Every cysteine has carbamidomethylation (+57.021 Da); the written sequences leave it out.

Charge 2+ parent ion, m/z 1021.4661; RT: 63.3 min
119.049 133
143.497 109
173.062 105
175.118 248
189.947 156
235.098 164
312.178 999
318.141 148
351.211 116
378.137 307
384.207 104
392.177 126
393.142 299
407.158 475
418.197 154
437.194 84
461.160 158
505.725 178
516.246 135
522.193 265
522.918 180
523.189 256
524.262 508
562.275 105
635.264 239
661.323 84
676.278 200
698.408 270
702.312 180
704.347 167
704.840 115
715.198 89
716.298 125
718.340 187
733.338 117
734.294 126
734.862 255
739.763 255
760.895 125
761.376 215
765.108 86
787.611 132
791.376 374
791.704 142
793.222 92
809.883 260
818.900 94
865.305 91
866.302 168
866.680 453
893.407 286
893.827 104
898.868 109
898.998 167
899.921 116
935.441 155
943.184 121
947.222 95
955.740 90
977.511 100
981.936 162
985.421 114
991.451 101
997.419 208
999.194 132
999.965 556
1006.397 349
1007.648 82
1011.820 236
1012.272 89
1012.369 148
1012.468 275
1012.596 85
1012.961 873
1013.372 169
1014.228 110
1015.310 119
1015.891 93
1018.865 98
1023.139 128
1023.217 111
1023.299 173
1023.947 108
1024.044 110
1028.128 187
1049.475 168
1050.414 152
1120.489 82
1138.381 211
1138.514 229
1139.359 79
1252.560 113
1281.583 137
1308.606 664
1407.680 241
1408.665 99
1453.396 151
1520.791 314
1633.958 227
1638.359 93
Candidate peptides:
1) (+43.01)-EAYDLVGIQYEGHPDHR - 0.90
Modifications: carbamylation on the N-terminus; Monoisotopic mass: 2040.9290 Da; Precursor mass error: -5.5 ppm; Share of listed intensity explained: 35%; Bond coverage: 13 of 16; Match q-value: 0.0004
Fragment matches: 312.178 -> y2, 1012.961 -> parent-17^2+, 1308.606 -> y11, 524.262 -> y4, 407.158 -> b3, 1520.791 -> y13, 1012.468 -> parent-18^2+, 522.193 -> b4, 809.883 -> y14-17^2+, 175.118 -> y1, 1407.680 -> y12, 635.264 -> b5, 1138.514 -> y9, 718.340 -> y6, 505.725 -> y8^2+, 704.347 -> y12^2+, 935.441 -> y16^2+, 760.895 -> y13^2+, 899.921 -> y15^2+, 661.323 -> y5, 1120.489 -> y9-18

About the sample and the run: Taxonomy: Haloferax mediterranei ATCC 33500. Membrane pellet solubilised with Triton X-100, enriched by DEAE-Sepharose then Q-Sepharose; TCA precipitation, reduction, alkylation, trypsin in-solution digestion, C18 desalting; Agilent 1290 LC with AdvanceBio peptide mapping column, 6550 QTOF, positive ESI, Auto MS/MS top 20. Enzymatic digestion was performed using trypsin. Which fragmentation method? CID.